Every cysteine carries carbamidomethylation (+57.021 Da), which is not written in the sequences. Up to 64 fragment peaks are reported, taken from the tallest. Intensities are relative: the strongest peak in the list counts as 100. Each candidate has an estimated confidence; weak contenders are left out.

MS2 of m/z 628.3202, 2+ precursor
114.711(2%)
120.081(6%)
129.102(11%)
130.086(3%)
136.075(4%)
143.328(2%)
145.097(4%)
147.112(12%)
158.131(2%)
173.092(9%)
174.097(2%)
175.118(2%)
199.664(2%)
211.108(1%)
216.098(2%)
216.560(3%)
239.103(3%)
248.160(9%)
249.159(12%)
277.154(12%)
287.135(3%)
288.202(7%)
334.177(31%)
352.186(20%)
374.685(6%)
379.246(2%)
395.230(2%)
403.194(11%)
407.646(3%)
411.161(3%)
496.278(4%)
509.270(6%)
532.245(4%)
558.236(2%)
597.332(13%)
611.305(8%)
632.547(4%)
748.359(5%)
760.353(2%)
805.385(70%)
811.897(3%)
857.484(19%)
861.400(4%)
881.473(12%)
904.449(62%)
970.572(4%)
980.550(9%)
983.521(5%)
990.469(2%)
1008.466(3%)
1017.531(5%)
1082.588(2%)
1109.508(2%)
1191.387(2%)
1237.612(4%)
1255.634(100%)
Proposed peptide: ATAAWTGTTFTK
Confidence in the match: tentative, 60%
Other contenders: another sequence or form (tentative, 40%)
Neutral mass: 1254.626 Da
Fragment matches: y1 at 147.112; y2 at 248.160; y3 at 395.230; y4 at 496.278; y5 at 597.332; b2 at 173.092; b8 at 760.353; b9 at 861.400; b10 at 1008.466; b11 at 1109.508; y1-H2O at 129.102; y1-NH3 at 130.086; b10-H2O at 990.469; a2 at 145.097; prec at 1255.634; imm. F at 120.081; b2 13C at 174.097

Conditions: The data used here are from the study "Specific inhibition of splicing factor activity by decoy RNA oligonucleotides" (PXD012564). The sample was taken from Homo sapiens. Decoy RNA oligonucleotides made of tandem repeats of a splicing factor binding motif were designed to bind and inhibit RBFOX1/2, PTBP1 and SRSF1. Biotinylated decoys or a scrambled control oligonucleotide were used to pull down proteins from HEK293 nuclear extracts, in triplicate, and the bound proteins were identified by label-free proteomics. Conditions of this sample: strain: HEK293; material: nuclear extract; extract: biotinylated RNA oligonucleotide pull-down. Proteolytic enzyme: trypsin. The peptides were measured on Q Exactive. Charge deconvolution was applied to those fragments whose charge was readable.